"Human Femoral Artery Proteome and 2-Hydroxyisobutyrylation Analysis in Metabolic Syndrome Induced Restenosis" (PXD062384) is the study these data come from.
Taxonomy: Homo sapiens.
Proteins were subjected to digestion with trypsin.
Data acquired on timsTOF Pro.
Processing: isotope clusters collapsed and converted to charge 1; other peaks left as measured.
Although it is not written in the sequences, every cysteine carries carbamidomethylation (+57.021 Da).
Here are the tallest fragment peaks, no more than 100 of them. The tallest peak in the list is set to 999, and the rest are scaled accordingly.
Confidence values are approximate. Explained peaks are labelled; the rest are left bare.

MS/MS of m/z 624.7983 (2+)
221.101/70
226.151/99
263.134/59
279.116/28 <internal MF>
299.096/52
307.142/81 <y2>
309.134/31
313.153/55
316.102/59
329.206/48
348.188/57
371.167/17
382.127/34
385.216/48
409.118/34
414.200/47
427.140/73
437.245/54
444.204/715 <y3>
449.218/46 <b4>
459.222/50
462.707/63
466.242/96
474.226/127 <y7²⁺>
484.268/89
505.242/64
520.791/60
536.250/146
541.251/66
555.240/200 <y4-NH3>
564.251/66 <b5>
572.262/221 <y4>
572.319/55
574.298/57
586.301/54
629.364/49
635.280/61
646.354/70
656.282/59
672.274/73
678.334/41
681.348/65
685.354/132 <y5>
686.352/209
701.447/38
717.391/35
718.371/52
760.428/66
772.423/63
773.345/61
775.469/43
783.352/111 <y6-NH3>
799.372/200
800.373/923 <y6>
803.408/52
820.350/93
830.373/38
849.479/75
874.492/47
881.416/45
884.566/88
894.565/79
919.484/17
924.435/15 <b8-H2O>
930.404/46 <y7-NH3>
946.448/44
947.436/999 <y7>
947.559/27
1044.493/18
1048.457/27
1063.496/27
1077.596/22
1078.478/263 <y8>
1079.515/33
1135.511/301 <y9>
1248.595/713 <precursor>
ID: LGMFN(deam)IQHCK
Conf.: 0.99
Not ruled out: nothing close
Modified residues: deamidation on N5; Chemical formula: C54H85N15O15S2; Error: +2.4 ppm; Intensity explained: 58%; Bonds covered: 8 of 9; Protein's organism: Homo sapiens; Measured neutral mass: 1247.582 Da